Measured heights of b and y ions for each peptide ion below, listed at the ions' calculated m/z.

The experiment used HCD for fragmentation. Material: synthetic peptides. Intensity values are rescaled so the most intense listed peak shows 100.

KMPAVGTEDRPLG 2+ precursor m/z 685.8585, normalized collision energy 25
260.143 = 6 [b2]
286.176 = 1 [y3]
428.233 = 1 [b4]
442.277 = 2 [y4]
472.246 = 1 [y9²⁺]
527.301 = 3 [b5]
543.274 = 1 [b10²⁺]
556.291 = 54 [y11²⁺]
557.304 = 2 [y5]
621.811 = 11 [y12²⁺]
648.342 = 1 [b12²⁺]
685.370 = 30 [b7]
686.347 = 100 [y6]
787.394 = 2 [y7]
844.416 = 13 [y8]
943.484 = 8 [y9]
1014.521 = 3 [y10]
1085.541 = 1 [b10]
1111.574 = 31 [y11]
1242.615 = 2 [y12]

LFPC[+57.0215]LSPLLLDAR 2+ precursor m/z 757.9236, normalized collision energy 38
175.119 = 30 [y1]
246.156 = 79 [y2]
261.160 = 13 [b2]
358.213 = 6 [b3]
474.267 = 6 [y4]
587.351 = 8 [y5]
627.847 = 11 [y11²⁺]
700.435 = 7 [y6]
797.488 = 100 [y7]
884.520 = 90 [y8]
997.604 = 63 [y9]
1157.635 = 39 [y10]
1254.688 = 42 [y11]

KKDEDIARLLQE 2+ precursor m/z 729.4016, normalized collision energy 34
148.060 = 12 [y1]
257.197 = 42 [b2]
276.119 = 25 [y2]
372.224 = 19 [b3]
389.203 = 6 [y3]
478.762 = 10 [b8²⁺]
501.267 = 10 [b4]
502.287 = 4 [y4]
535.304 = 8 [b9²⁺]
591.846 = 26 [b10²⁺]
616.294 = 18 [b5]
655.875 = 31 [b11²⁺]
658.388 = 16 [y5]
665.354 = 43 [y11²⁺]
800.415 = 3 [b7]
842.509 = 63 [y7]
956.516 = 5 [b8]
957.536 = 40 [y8]
1069.600 = 7 [b9]
1086.579 = 42 [y9]
1182.684 = 10 [b10]
1201.606 = 100 [y10]
1329.701 = 22 [y11]

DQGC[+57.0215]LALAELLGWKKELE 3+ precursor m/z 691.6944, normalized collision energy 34
148.060 = 17 [y1]
244.093 = 100 [b2]
261.145 = 14 [y2]
301.114 = 31 [b3]
390.187 = 2 [y3]
416.732 = 2 [y6²⁺]
445.243 = 8 [y7²⁺]
461.145 = 6 [b4]
501.785 = 7 [y8²⁺]
518.282 = 25 [y4]
558.327 = 8 [y9²⁺]
574.229 = 3 [b5]
622.848 = 5 [y10²⁺]
645.266 = 3 [b6]
646.377 = 27 [y5]
658.366 = 20 [y11²⁺]
714.909 = 23 [y12²⁺]
750.427 = 36 [y13²⁺]
758.350 = 3 [b7]
806.969 = 20 [y14²⁺]
829.387 = 4 [b8]
832.456 = 11 [y6]
886.984 = 8 [y15²⁺]
889.478 = 44 [y7]
915.495 = 33 [y16²⁺]
958.430 = 4 [b9]
1002.562 = 20 [y8]
1115.646 = 11 [y9]
1244.688 = 9 [y10]
1315.726 = 10 [y11]
1428.810 = 1 [y12]

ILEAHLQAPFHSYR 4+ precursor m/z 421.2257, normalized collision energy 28
175.119 = 3 [y1]
227.175 = 8 [b2]
281.640 = 17 [y4²⁺]
338.182 = 2 [y2]
355.174 = 2 [y5²⁺]
356.218 = 1 [b3]
403.701 = 17 [y6²⁺]
419.216 = 40 [y10³⁺]
425.214 = 24 [y3]
439.219 = 11 [y7²⁺]
442.895 = 34 [y11³⁺]
485.909 = 37 [y12³⁺]
503.249 = 7 [y8²⁺]
523.604 = 100 [y13³⁺]
559.791 = 22 [y9²⁺]
562.273 = 22 [y4]
564.314 = 4 [b5]
628.320 = 17 [y10²⁺]
663.839 = 16 [y11²⁺]
709.342 = 10 [y5]
728.360 = 7 [y12²⁺]
806.394 = 21 [y6]
877.432 = 9 [y7]
1005.490 = 5 [y8]
1118.574 = 3 [y9]

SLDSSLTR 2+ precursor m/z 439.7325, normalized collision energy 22
175.119 = 3 [y1]
201.123 = 37 [b2]
276.167 = 2 [y2]
316.150 = 11 [b3]
339.674 = 1 [y6²⁺]
389.251 = 4 [y3]
396.217 = 4 [y7²⁺]
403.182 = 2 [b4]
476.283 = 11 [y4]
563.315 = 20 [y5]
603.298 = 3 [b6]
678.342 = 100 [y6]

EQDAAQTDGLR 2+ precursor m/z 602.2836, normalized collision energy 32
175.119 = 15 [y1]
258.108 = 20 [b2]
288.203 = 3 [y2]
345.182 = 2 [y6²⁺]
345.224 = 72 [y3]
373.135 = 7 [b3]
380.701 = 1 [y7²⁺]
444.173 = 3 [b4]
460.251 = 23 [y4]
515.210 = 2 [b5]
537.762 = 1 [y10²⁺]
561.299 = 78 [y5]
643.268 = 1 [b6]
689.358 = 93 [y6]
760.395 = 100 [y7]
831.432 = 41 [y8]
946.459 = 81 [y9]
1074.517 = 1 [y10]

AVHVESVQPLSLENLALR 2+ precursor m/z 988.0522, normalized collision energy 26
175.119 = 6 [y1]
288.203 = 3 [y2]
308.172 = 58 [b3]
359.240 = 5 [y3]
407.240 = 41 [b4]
472.324 = 2 [y4]
536.283 = 31 [b5]
586.367 = 5 [y5]
623.315 = 19 [b6]
695.372 = 1 [b13²⁺]
715.410 = 4 [y6]
722.383 = 19 [b7]
828.494 = 5 [y7]
850.442 = 55 [b8]
902.999 = 47 [y16²⁺]
915.526 = 10 [y8]
947.495 = 1 [b9]
952.534 = 2 [y17²⁺]
1028.610 = 4 [y9]
1060.579 = 4 [b10]
1125.663 = 100 [y10]
1147.611 = 2 [b11]
1253.721 = 53 [y11]
1260.695 = 1 [b12]
1352.790 = 15 [y12]
1389.737 = 2 [b13]
1439.822 = 32 [y13]
1568.864 = 40 [y14]
1616.864 = 2 [b15]
1667.933 = 18 [y15]
1687.901 = 1 [b16]
1800.985 = 1 [b17]

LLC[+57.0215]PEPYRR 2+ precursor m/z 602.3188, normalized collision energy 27
175.119 = 46 [y1]
227.175 = 25 [b2]
296.172 = 7 [y4²⁺]
387.206 = 51 [b3]
409.219 = 49 [y6²⁺]
489.235 = 100 [y7²⁺]
545.777 = 13 [y8²⁺]
591.336 = 61 [y4]
613.301 = 19 [b5]
817.432 = 56 [y6]
977.462 = 9 [y7]
1029.519 = 37 [b8]

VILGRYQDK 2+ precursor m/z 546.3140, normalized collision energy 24
147.113 = 19 [y1]
213.160 = 55 [b2]
262.140 = 12 [y2]
326.244 = 5 [b3]
383.696 = 2 [y6²⁺]
390.198 = 1 [y3]
440.238 = 53 [y7²⁺]
473.261 = 1 [b8²⁺]
496.780 = 36 [y8²⁺]
539.366 = 4 [b5]
553.262 = 3 [y4]
702.430 = 2 [b6]
709.363 = 1 [y5]
766.384 = 33 [y6]
830.488 = 12 [b7]
879.468 = 100 [y7]
945.515 = 22 [b8]
992.552 = 5 [y8]

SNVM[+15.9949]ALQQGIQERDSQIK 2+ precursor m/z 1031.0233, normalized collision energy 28
147.113 = 10 [y1]
202.082 = 29 [b2]
260.197 = 33 [y2]
301.151 = 33 [b3]
388.255 = 6 [y3]
448.186 = 33 [b4]
475.287 = 100 [y4]
519.223 = 53 [b5]
590.314 = 8 [y5]
632.307 = 54 [b6]
746.416 = 34 [y6]
760.366 = 22 [b7]
771.915 = 8 [y13²⁺]
793.883 = 7 [b14²⁺]
807.434 = 28 [y14²⁺]
875.458 = 25 [y7]
880.952 = 46 [y15²⁺]
888.424 = 12 [b8]
901.429 = 33 [b16²⁺]
930.486 = 37 [y16²⁺]
957.971 = 61 [b17²⁺]
1003.517 = 60 [y8]
1058.530 = 20 [b10]
1116.601 = 7 [y9]
1173.622 = 90 [y10]
1301.681 = 50 [y11]
1429.739 = 62 [y12]
1542.823 = 10 [y13]
1586.759 = 32 [b14]
1613.861 = 10 [y14]

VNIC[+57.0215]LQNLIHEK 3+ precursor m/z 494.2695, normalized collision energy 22
147.113 = 1 [y1]
214.119 = 32 [b2]
263.653 = 1 [y4²⁺]
276.155 = 3 [y2]
320.195 = 1 [y5²⁺]
327.203 = 6 [b3]
377.216 = 2 [y6²⁺]
413.214 = 8 [y3]
441.246 = 5 [y7²⁺]
487.233 = 3 [b4]
497.788 = 16 [y8²⁺]
526.298 = 11 [y4]
577.803 = 49 [y9²⁺]
600.317 = 3 [b5]
603.327 = 1 [b10²⁺]
634.345 = 100 [y10²⁺]
667.848 = 1 [b11²⁺]
691.366 = 77 [y11²⁺]
728.376 = 1 [b6]
753.425 = 11 [y6]
842.419 = 3 [b7]
881.484 = 4 [y7]
955.503 = 1 [b8]
994.568 = 5 [y8]
1154.599 = 3 [y9]